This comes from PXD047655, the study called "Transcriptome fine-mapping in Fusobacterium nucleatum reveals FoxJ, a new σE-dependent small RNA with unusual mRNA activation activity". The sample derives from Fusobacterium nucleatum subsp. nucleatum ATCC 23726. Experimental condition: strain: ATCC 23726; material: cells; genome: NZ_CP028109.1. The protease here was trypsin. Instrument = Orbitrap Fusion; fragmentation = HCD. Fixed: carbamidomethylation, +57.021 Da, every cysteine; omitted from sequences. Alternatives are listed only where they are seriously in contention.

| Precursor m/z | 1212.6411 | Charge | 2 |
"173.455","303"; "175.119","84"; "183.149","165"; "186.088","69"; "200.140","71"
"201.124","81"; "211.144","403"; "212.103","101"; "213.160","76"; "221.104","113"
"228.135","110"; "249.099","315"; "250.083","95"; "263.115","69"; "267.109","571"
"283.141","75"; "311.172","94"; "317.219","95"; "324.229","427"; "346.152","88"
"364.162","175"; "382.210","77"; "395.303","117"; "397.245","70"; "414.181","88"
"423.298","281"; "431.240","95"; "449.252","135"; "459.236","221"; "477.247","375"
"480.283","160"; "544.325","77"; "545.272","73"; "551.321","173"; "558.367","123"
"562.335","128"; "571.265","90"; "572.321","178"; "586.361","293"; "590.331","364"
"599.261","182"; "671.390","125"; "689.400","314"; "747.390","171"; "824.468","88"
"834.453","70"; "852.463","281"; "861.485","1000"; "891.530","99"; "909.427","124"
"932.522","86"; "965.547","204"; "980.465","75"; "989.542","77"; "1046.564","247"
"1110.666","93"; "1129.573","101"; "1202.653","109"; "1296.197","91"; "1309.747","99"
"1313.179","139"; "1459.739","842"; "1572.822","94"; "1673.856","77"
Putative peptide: EHPLIVYIPCGVGGAPGGVAYGLK (secure, 99%)
Modifications: only the fixed ones | Monoisotopic mass: 2423.2671 Da | Precursor error: +0.2 ppm | Protein: Probable D-serine dehydratase (dsdA, Q8RFX6) | Organism: Fusobacterium nucleatum | Precursor neutral mass: 2423.268 Da | Order not shown by the fragments: E1-H2, P9-C10, G11-V12, P16-V19, G22-K24
Assignments:
ion	m/z
y3+	317.219
y4+	480.283
y5+	551.321
y9+	861.485
y10+	932.522
y11+	989.542
y12+	1046.564
y14+	1202.653
y16+	1459.739
y17+	1572.822
b2+	267.109
b3+	364.162
b4+	477.247
b5+	590.331
b6+	689.400
b7+	852.463
b8+	965.547
b2-H2O+	249.099
b3-H2O+	346.152
b4-H2O+	459.236
b5-H2O+	572.321
b6-H2O+	671.390
b7-H2O+	834.453
a4+	449.252
a5+	562.335
a7+	824.468
int PL-CO	183.149
int GGA	186.088
int PL	211.144
int PGG	212.103
int IV	213.160
int GVA	228.135
int GGAP	283.141
int PGGV	311.172
int PLI	324.229
int PGGVA	382.210
int PCGV	414.181
int PLIV	423.298
int PGGVAY	545.272
int PLIVY	586.361